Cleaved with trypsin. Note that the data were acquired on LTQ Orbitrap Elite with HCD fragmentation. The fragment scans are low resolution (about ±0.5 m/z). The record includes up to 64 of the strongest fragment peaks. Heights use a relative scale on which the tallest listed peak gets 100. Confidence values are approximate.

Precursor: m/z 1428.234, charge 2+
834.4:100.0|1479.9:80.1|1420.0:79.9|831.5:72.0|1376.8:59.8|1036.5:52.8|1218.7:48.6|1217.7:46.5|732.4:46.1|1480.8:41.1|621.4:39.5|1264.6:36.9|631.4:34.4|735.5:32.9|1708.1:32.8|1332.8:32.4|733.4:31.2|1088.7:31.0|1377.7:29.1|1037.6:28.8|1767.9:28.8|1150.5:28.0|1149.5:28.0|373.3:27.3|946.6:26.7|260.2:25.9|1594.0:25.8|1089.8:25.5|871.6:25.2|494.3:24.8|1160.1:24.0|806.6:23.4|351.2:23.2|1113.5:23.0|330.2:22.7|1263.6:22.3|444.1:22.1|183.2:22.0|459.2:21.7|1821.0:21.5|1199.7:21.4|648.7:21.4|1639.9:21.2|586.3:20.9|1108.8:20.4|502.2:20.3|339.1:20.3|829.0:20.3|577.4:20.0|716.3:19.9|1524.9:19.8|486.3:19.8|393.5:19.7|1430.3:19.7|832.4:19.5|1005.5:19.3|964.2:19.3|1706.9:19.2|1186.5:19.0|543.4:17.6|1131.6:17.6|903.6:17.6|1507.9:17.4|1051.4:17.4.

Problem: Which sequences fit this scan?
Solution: KYTEVNVSDLNIFDEGTVVTEELLK - 0.99

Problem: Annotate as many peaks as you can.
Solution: y2+ 260.2 | y3+ 373.3 | b3+ 393.5 | a4+ 494.3 | y4+ 502.2 | b5+ 621.4 | y5+ 631.4 | y6+ 732.4 | b6+ 735.5 | y7+ 831.5 | y7+ 13C 832.4 | b7+ 834.4 | b8-H2O+ 903.6 | b9+ 1036.5 | b9+ 13C 1037.6 | y10+ 1088.7 | y10+ 13C 1089.8 | b10-H2O+ 1131.6 | b10+ 1149.5 | y11-H2O+ 1199.7 | y11+ 1217.7 | b11+ 1263.6 | y12+ 1332.8 | b12+ 1376.8 | b12+ 13C 1377.7 | y13+ 1479.9 | y13+ 13C 1480.8 | y15+ 1706.9 | b15+ 1767.9

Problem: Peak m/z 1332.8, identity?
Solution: m/z 1332.8 is assigned as y12+, that is, the last 12 residues (DEGTVVTEELLK), charge 1+.

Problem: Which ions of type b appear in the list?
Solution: b3, b5, b6, b7, b9, b10, b11, b12 and b15.

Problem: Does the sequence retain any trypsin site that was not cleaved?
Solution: After K1; 1 in total.